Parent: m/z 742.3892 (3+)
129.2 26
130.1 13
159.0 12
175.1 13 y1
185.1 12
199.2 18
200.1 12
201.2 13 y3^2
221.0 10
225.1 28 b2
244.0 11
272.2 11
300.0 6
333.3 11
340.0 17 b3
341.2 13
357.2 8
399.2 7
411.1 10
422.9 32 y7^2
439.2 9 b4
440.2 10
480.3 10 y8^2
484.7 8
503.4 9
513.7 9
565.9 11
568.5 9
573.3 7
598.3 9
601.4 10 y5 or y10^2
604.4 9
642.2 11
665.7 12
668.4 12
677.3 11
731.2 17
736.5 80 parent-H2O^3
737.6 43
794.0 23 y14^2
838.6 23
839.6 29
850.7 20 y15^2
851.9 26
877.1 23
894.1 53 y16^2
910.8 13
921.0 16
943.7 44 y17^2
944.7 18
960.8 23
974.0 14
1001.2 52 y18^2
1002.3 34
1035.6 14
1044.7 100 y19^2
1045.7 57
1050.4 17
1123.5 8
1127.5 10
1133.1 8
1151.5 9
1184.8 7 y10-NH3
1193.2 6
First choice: HSDVSLANAELEDSRISLLR
Confidence: confident, 99%
Formula: C93H157N29O34
Error: +0.4 ppm
Share of listed intensity explained: 42%
From protein: Regulating synaptic membrane exocytosis protein 2 (Rims2, Q9EQZ7)
Location: 408-427
Protein's organism: Mus musculus
Order taken from the database: A7-E12, S14-S17

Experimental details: This sample is of Mus musculus origin. Sample details: strain: Swiss; material: brain synaptic membrane fraction; time: postnatal day 15. The proteins underwent trypsin digestion. The mass spectrometer used was Orbitrap Fusion, with HCD as the fragmentation method. MS2 resolution: low (0.5 m/z tolerance).